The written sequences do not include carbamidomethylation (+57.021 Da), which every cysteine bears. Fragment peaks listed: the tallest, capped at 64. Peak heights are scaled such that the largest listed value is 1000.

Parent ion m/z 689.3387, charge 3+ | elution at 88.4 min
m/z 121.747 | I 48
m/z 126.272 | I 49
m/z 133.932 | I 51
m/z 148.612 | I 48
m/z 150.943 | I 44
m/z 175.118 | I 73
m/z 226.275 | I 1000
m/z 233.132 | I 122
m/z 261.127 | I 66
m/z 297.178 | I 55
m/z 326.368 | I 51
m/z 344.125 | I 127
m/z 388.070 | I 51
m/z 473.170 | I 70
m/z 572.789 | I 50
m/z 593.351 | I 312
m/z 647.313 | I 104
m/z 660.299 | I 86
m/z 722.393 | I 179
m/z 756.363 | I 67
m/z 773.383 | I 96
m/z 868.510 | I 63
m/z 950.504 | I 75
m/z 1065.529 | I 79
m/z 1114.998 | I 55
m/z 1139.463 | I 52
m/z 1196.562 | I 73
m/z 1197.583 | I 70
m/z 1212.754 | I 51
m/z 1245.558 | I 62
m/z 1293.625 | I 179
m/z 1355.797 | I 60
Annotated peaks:
* 175.118 = y1 +R
* 593.351 = y5
* 297.178 = y5(2+)
* 722.393 = y6 +E
* 950.504 = y8 +EV
* 1065.529 = y9 +D
* 1196.562 = y10 +M
* 1293.625 = y11 +P
* 647.313 = y11(2+)
* 261.127 = b2 +M(+15.99)L
* 660.299 = b6
* 773.383 = b7 +L
* 1245.558 = b11
* 756.363 = b7-NH3
* 233.132 = a2
* 344.125 = int(PMD)
* 473.170 = int(PMDE)
Possible sequences: {"M(+15.99)LGDLNLPMDEVEPALHR": 0.99}
Theoretical neutral mass: 2064.9972 Da
Error: -1.4 ppm
Share of listed intensity explained: 51%
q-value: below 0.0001
Source protein: Uncharacterized protein (CHLRE_02g088050v5, A0A2K3E136)
Taxon: Chlamydomonas reinhardtii
Order taken from the database: M1-L2, G3-N6, P14-H17

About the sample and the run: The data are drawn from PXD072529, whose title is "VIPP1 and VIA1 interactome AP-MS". The study's record names Synechocystis sp. PCC 6803 and Chlamydomonas reinhardtii. Recorded for this sample: extract: co-immunoprecipitation eluate, in-gel trypsin digest. The peptides result from digestion with trypsin. Precursors were fragmented using HCD.